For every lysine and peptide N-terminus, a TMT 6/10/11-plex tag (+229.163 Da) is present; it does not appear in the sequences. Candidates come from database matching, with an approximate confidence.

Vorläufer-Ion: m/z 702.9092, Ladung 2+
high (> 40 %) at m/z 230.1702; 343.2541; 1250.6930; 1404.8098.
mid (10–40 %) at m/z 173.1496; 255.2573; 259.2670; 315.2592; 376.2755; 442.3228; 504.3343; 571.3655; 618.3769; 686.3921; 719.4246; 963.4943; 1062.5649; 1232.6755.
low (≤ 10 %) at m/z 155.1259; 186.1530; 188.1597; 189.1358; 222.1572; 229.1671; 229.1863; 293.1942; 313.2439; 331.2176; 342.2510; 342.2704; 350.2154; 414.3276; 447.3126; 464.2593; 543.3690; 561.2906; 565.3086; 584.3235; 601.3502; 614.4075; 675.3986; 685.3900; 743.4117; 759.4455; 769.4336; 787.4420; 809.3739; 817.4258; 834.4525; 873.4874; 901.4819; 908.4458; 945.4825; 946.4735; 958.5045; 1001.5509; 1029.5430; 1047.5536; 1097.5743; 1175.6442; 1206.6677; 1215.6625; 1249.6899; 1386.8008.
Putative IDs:
1) LVEDTNGAK	confident, 99%
Modifications: only the fixed ones | Theoretical neutral mass: 1403.8026 Da | Cleavages seen: 8 of 8 | Source protein: SMP domain-containing protein (KIW84_056655, A0A9D4X228) | Protein positions: 111-119 | Organism: Pisum sativum | Measured neutral mass: 1403.804 Da | Residues whose order the peaks leave open: none
Explained peaks: 230.1702 tag ion, 315.2592 a1, 343.2541 b1, 376.2755 y1, 414.3276 a2, 442.3228 b2, 447.3126 y2, 504.3343 y3, 543.3690 a3, 571.3655 b3, 601.3502 y4-NH3, 618.3769 y4, 686.3921 b4, 719.4246 y5, 759.4455 a5, 769.4336 b5-H2O, 787.4420 b5, 817.4258 y6-NH3, 834.4525 y6, 873.4874 a6, 901.4819 b6, 945.4825 y7-H2O, 946.4735 y7-NH3, 958.5045 b7, 963.4943 y7, 1001.5509 a8, 1029.5430 b8, 1062.5649 y8, 1404.8098 parent

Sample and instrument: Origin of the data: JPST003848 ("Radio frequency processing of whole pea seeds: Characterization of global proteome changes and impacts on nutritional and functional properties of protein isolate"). Source species: Lathyrus oleraceus subsp. oleraceus. Sample conditions: material: seed protein isolate. The proteins underwent trypsin digestion. Mass spectrometer: Q Exactive.